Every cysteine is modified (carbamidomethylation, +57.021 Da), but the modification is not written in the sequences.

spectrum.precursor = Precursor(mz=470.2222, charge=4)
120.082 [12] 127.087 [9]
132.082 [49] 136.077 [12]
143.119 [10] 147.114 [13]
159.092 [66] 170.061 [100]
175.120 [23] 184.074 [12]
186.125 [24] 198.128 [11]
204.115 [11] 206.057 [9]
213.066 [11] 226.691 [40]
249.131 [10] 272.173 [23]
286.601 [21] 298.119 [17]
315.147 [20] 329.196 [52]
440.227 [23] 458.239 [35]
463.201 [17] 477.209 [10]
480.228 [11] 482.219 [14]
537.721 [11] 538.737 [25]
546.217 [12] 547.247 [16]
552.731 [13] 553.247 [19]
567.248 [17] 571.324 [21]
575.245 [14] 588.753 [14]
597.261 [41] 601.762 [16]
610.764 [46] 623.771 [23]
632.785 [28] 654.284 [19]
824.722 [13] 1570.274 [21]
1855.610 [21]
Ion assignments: y1 +R (175.120); y2 +P (272.173); y3 +G (329.196); y4 +E (458.239); y5 +L (571.324); y8²⁺ +QPE(ca) (482.219); y10²⁺ +TE (597.261); y11²⁺ +A (632.785); b2 +WQ (315.147); y4-H2O (440.227); y10-NH3²⁺ (588.753); y11-H2O²⁺ (623.771); b2-NH3 (298.119); Imm-W (159.092)
What it could be:
1) WQLSVATEQPELEGPR plus a calcium ion in place of two protons (+37.947 Da), site not determined [0.90]
Source protein: Nucleolar RNA helicase 2 (DDX21, Q9NR30); Organism: Homo sapiens; Measured neutral mass: 1876.860 Da

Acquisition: Derived from Homo sapiens. Conditions of this sample: strain: HEK293T; material: nuclear extract; extract: pull-down with biotinylated G4-containing core promoter DNA; treatment: vehicle (DMSO). Proteins were subjected to digestion with trypsin. MS/MS on Orbitrap Exploris 480, fragmentation by HCD.